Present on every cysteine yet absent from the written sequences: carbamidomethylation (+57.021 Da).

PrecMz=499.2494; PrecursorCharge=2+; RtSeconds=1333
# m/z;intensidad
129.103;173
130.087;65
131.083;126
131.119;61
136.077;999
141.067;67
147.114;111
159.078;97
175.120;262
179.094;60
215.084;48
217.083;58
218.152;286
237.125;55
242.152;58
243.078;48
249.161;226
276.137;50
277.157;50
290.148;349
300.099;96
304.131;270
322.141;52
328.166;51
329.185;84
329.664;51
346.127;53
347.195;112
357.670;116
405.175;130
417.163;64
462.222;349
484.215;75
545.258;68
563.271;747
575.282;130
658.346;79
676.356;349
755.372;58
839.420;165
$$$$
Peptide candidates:
1) GTYLTN[Deamidated]EAK, probability 99%
Modifications: deamidation on N6
Molecular formula: C43H68N10O17
Calculated monoisotopic mass: 996.4764 Da
Matched intensity: 73%
Bond coverage: 7 of 8
Source protein: Cell adhesion molecule 2 (CADM2, Q8N3J6)
Location: 397-405
Neutral mass: 996.484 Da
Fragment ions: y1-H2O = 129.103, y1-NH3 = 130.087, a2 = 131.083, imm(Y) = 136.077, b2-H2O = 141.067, y1 = 147.114, b2 = 159.078, int(TN[Deamidated]) = 217.083, y2 = 218.152, int(YL-CO) = 249.161, int(YL) = 277.157, b3-H2O = 304.131, b3 = 322.141, y3-H2O = 329.185, int(TN[Deamidated]E) = 346.127, y3 = 347.195, int(TN[Deamidated]EA) = 417.163, y4 = 462.222, y5-H2O = 545.258, y5 = 563.271, y6-H2O = 658.346, y6 = 676.356, y7 = 839.420

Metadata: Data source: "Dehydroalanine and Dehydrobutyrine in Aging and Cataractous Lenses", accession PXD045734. The sample material stems from Homo sapiens. Conditions of this sample: material: lens fiber cells; extract: urea-insoluble fraction. Protease used: trypsin. Mass spectrometer: Q Exactive. Fragmentation method: HCD.